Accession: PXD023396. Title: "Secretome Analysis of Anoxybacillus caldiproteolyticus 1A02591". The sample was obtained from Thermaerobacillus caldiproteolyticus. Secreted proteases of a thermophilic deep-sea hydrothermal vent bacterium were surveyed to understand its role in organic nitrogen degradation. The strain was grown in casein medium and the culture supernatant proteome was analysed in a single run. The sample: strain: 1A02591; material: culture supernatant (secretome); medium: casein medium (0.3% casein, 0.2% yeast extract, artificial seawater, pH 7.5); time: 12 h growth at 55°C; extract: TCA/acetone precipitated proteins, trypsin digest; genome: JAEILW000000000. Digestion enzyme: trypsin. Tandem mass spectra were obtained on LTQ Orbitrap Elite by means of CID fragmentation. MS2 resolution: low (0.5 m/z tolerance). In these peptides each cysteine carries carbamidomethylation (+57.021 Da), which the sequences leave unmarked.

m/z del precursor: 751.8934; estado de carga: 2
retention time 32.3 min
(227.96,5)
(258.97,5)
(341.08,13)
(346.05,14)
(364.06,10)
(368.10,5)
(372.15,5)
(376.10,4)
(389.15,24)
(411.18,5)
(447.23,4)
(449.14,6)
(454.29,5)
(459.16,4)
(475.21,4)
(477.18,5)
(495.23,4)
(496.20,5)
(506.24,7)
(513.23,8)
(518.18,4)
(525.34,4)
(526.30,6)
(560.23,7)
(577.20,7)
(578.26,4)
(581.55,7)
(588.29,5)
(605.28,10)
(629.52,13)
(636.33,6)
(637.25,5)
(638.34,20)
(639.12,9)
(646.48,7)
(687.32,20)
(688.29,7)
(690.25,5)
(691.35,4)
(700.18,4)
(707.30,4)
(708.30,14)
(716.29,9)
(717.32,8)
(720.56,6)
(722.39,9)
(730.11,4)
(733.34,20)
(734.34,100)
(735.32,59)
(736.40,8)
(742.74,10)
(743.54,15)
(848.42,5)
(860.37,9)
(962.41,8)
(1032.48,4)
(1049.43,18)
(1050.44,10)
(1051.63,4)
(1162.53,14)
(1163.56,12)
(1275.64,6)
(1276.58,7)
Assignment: NIILSNSDQNKEK - confident, 99%
Theoretical neutral mass: 1501.7736 Da
Error: -0.9 ppm
Explained intensity: 24%
Backbone bonds with an ion: 6 of 12
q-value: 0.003
Protein: Catabolite control protein A (HNR31_000587, A0A7W0BXQ5)
Protein positions: 92-104
Organism: Thermaerobacillus caldiproteolyticus
Precursor neutral mass: 1501.772 Da
Peptide ends: one end was not made by the enzyme
Residues the ladder does not order: N1-I2, S7-Q9, N10-K13
Fragment ions:
227.96,b2
341.08,b3
454.29,b4
513.23,a5
518.18,y4
525.34,y9++
629.52,y11-H2O++
638.34,b6-NH3 or y11++
742.74,parent-H2O++
848.42,y7
962.41,y8
1032.48,y9-NH3
1049.43,y9
1050.44,y9 M+1
1162.53,y10
1163.56,y10 M+1
1275.64,y11